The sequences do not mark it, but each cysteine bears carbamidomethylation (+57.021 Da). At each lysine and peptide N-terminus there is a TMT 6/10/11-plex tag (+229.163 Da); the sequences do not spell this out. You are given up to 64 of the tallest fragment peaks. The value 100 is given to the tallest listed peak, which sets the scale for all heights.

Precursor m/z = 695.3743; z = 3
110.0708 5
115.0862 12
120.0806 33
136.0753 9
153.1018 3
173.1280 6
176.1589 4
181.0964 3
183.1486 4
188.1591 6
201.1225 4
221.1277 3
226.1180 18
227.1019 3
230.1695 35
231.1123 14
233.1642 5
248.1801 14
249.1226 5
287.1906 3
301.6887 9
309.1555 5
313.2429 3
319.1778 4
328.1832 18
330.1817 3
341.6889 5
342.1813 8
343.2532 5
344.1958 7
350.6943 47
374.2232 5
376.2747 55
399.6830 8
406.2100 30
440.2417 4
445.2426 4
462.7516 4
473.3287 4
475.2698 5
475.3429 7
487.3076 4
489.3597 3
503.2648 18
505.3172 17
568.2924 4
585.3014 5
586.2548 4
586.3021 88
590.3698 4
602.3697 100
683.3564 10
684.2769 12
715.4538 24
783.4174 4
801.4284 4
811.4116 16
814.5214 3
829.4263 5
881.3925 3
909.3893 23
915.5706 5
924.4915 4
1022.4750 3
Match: GSET(+79.97)PQLFTVLPEK
Confidence: high, 99%
Modified residues: phosphorylation on T4 | Calculated mass: 2083.1008 Da | Precursor error: +0.1 ppm | Share of listed intensity explained: 67% | Bond coverage: 12 of 13 | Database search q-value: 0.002 | Taxon: Homo sapiens | Termini: one end was not made by the enzyme
Ion assignments:
110.0708 5 none
115.0862 12 none
120.0806 33 imm(F)
136.0753 9 none
153.1018 3 none
173.1280 6 TV-CO internal
176.1589 4 none
181.0964 3 none
183.1486 4 none
188.1591 6 none
201.1225 4 TV internal
221.1277 3 FT-CO internal
226.1180 18 PQ internal
227.1019 3 PE internal
230.1695 35 intact tag
231.1123 14 FT-H2O internal
233.1642 5 none
248.1801 14 none
249.1226 5 FT internal
287.1906 3 b1
301.6887 9 y3++
309.1555 5 none
313.2429 3 none
319.1778 4 none
328.1832 18 none
330.1817 3 none
341.6889 5 none
342.1813 8 none
343.2532 5 none
344.1958 7 none
350.6943 47 none
374.2232 5 b2
376.2747 55 y1
399.6830 8 none
406.2100 30 none
440.2417 4 none
445.2426 4 none
462.7516 4 none
473.3287 4 none
475.2698 5 a3
475.3429 7 none
487.3076 4 y2-H2O
489.3597 3 none
503.2648 18 b3
505.3172 17 y2
568.2924 4 none
585.3014 5 none
586.2548 4 none
586.3021 88 b4-H3PO4
590.3698 4 none
602.3697 100 y3
683.3564 10 b5-H3PO4
684.2769 12 b4
715.4538 24 y4
783.4174 4 none
801.4284 4 none
811.4116 16 b6-H3PO4
814.5214 3 y5
829.4263 5 none
881.3925 3 a6
909.3893 23 b6
915.5706 5 y6
924.4915 4 b7-H3PO4
1022.4750 3 b7

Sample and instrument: This sample is of Homo sapiens origin. The peptides come from proteins digested with trypsin. Acquisition was done on Q Exactive.